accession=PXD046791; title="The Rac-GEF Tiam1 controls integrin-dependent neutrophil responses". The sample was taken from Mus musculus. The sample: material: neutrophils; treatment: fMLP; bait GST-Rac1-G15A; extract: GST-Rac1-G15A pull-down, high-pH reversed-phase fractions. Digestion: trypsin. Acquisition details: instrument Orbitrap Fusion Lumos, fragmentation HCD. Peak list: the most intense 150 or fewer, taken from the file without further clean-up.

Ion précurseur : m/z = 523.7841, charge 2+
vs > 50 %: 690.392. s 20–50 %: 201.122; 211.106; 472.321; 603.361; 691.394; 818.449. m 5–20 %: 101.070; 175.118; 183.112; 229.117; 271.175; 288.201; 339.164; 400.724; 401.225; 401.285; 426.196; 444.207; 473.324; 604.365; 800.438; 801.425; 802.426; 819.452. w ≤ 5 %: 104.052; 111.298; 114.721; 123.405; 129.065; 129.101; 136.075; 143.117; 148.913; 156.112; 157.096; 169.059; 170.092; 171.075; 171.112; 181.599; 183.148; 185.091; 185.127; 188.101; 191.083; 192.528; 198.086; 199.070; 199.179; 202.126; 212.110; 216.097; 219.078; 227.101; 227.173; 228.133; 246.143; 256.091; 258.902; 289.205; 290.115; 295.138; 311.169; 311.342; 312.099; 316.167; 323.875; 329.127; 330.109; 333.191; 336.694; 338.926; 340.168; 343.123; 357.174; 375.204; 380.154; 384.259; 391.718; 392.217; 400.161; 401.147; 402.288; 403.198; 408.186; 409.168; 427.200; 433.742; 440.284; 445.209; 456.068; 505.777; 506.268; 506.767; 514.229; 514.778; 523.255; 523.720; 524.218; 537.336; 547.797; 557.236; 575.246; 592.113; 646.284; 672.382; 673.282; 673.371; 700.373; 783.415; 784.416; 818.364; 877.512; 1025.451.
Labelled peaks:
  175.12 y_1 +R
  288.20 y_2 +L
  401.29 y_3 +L
  472.32 y_4 +A
  603.36 y_5 +M
  444.21 b_3 +K[Carboxymethyl]EQ
  575.25 b_4 +M
  646.28 b_5 +A
  271.18 y_2-NH3
  384.26 y_3-NH3
  426.20 b_3-H2O
  557.24 b_4-H2O
  514.78 prec-H2O^2
  316.17 internal-MAL
  101.07 immonium Q
  104.05 immonium M
  289.21 y_2 iso1
  402.29 y_3 iso1
  427.20 b_3-H2O iso1
  445.21 b_3 iso1
  473.32 y_4 iso1
  604.37 y_5 iso1
Putative IDs: {"K[Carboxymethyl]EQMALLR": "55%"}